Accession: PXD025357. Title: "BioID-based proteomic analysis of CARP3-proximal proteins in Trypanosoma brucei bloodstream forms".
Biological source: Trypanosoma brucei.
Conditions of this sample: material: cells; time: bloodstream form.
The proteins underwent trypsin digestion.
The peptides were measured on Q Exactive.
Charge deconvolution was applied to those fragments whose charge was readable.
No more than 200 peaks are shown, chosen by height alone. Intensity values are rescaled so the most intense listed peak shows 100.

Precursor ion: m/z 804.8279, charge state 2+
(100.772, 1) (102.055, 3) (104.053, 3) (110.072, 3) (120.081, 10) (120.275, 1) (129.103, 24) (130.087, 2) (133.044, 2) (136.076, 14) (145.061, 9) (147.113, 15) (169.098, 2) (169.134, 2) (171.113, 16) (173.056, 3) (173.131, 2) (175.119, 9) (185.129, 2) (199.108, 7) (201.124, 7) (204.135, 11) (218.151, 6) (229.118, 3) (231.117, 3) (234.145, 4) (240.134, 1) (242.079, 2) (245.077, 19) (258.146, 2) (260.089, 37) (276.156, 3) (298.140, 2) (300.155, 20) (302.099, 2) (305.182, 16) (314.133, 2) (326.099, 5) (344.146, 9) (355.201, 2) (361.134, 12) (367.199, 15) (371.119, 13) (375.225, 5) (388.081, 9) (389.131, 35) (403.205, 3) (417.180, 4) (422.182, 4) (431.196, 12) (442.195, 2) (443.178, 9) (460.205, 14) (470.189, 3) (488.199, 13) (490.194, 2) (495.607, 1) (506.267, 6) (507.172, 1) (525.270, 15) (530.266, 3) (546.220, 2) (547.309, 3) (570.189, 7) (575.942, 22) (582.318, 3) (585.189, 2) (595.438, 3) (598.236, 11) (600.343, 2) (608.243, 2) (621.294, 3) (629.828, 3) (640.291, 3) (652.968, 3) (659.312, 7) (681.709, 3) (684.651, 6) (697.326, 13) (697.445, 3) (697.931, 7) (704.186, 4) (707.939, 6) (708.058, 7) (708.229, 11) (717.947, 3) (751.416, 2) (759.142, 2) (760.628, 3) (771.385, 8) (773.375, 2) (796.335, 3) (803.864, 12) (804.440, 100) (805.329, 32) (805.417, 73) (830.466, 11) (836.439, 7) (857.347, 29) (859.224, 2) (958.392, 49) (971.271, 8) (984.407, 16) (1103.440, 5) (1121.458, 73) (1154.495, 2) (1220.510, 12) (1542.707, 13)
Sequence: SGDEVYTC(+57.02)GDGTYGK [confident]
Precursor error: +0.2 ppm; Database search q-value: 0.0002; Taxon: Trypanosoma brucei; Observed mass: 1607.641 Da; Order not fixed by the main ion series: S1-G2, C8-G9, G11-T12
Marked peaks: [(102.055, "immonium E"), (129.103, "y(1)-H2O+"), (130.087, "y(1)-NH3+"), (133.044, "immonium C(cam)"), (136.076, "immonium Y"), (145.061, "b(2)+"), (147.113, "y(1)+"), (173.056, "int. GD"), (201.124, "int. EV-CO"), (204.135, "y(2)+"), (229.118, "int. EV"), (242.079, "b(3)-H2O+"), (245.077, "int. DE"), (260.089, "b(3)+"), (302.099, "int. GDE"), (344.146, "int. DEV"), (361.134, "a(4)+"), (367.199, "y(3)+"), (371.119, "b(4)-H2O+"), (389.131, "b(4)+"), (460.205, "a(5)+"), (470.189, "b(5)-H2O+"), (488.199, "b(5)+"), (525.270, "y(5)+"), (640.291, "y(6)+"), (857.347, "y(8)+"), (958.392, "y(9)+"), (1103.440, "y(10)-H2O+"), (1121.458, "y(10)+")]